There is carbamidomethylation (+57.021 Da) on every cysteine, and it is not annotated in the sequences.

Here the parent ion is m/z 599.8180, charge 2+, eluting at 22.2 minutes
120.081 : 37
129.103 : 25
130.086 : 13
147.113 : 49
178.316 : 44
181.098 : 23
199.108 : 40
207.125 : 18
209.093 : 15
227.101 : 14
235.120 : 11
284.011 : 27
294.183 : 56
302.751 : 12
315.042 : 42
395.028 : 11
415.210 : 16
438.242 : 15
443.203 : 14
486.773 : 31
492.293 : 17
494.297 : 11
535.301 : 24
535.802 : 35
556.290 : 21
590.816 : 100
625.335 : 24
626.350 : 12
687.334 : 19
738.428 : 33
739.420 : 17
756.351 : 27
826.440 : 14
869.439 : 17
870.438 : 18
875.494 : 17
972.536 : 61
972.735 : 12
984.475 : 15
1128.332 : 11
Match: EPPHLMSIFK 99%
Modified residues: none; Molecular formula: C56H87N13O14S; Mass error: -0.1 ppm; Backbone bonds with an ion: 8 of 9; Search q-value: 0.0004; Protein's organism: Homo sapiens; Neutral mass: 1197.621 Da
Peak labels:
m/z 147.113: y1
m/z 294.183: y2
m/z 494.297: y4
m/z 625.335: y5
m/z 738.428: y6
m/z 875.494: y7
m/z 438.242: y7(2+)
m/z 972.536: y8
m/z 486.773: y8(2+)
m/z 535.301: y9(2+)
m/z 227.101: b2
m/z 129.103: y1-18
m/z 130.086: y1-17
m/z 209.093: b2-18
m/z 443.203: b4-18
m/z 556.290: b5-18
m/z 687.334: b6-18
m/z 199.108: a2
m/z 590.816: precursor-18(2+)
m/z 207.125: int(PH-28)
m/z 235.120: int(PH)
m/z 120.081: immonium F

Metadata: Biological source: Homo sapiens. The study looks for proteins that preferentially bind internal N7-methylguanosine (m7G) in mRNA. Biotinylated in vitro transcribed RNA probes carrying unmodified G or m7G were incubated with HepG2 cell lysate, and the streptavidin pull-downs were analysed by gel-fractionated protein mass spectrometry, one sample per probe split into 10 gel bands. Protein cleavage by trypsin. Spectrometer: Orbitrap Fusion Lumos.